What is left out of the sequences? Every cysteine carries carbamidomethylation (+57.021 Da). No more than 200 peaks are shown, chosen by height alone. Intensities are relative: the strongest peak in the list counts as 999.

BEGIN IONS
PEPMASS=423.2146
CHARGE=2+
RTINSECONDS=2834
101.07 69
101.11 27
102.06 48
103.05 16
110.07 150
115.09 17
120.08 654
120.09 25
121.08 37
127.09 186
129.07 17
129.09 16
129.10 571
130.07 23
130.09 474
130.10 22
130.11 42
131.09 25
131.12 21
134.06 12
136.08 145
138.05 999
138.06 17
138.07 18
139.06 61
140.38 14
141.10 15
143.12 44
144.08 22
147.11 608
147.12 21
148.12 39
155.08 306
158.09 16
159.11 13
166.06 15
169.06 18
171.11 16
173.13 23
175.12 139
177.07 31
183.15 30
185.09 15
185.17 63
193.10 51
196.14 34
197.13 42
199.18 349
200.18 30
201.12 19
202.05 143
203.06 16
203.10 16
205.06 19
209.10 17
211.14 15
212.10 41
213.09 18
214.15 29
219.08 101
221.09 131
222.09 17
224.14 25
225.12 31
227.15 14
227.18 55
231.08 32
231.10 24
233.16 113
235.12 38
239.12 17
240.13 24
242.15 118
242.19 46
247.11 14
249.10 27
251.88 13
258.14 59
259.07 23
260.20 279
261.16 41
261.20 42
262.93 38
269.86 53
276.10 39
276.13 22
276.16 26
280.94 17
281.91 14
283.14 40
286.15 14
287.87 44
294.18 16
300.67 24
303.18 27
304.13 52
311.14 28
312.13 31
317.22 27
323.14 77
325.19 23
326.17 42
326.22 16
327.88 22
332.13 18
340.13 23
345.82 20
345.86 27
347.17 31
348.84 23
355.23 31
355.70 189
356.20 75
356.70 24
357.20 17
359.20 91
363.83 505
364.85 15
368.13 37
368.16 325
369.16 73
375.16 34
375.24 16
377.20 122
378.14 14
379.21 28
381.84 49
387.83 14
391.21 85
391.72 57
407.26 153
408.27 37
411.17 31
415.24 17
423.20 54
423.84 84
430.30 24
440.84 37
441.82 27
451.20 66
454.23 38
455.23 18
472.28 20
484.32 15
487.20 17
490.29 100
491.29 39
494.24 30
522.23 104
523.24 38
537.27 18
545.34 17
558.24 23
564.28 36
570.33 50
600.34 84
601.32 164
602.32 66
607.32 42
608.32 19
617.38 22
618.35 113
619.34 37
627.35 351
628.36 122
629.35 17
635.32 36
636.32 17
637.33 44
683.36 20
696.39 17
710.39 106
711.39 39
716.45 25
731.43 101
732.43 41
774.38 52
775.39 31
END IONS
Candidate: AM(ox)GYFLK
ID confidence: high, 99%
Other possibilities: -
Modifications: oxidation on M2
Formula: C40H60N8O10S
Error: -0.8 ppm
Bond coverage: 6 of 6
Precursor neutral mass: 844.415 Da
Stretches of unproven order: none
Ion assignments: 101.11 imm(K), 120.08 imm(F), 121.08 imm(F) iso1, 129.10 y1-H2O, 130.09 y1-NH3, 131.09 y1-NH3 iso1, 136.08 imm(Y), 147.11 y1, 148.12 y1 iso1, 155.08 b2-CH4SO, 212.10 b3-CH4SO, 219.08 b2, 242.19 y2-H2O, 260.20 y2, 261.20 y2 iso1, 276.10 b3, 368.13 internal M(ox)GY, 368.16 internal GYF, 369.16 internal GYF iso1, 375.16 b4-CH4SO, 391.21 p-CH4SO 2+, 391.72 p-CH4SO 2+ iso1, 407.26 y3, 408.27 y3 iso1, 522.23 b5-CH4SO, 523.24 b5-CH4SO iso1, 570.33 y4, 627.35 y5, 628.36 y5 iso1, 629.35 y5 iso2, 635.32 b6-CH4SO, 636.32 b6-CH4SO iso1, 710.39 y6-CH4SO, 711.39 y6-CH4SO iso1, 774.38 y6, 775.39 y6 iso1

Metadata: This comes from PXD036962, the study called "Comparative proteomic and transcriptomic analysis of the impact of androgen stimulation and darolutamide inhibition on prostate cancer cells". The analysed material came from Homo sapiens. Sample conditions: strain: VCaP; material: prostate cancer cell line. The protease used was trypsin. The instrument in this experiment was Q Exactive Plus; ions were fragmented by HCD.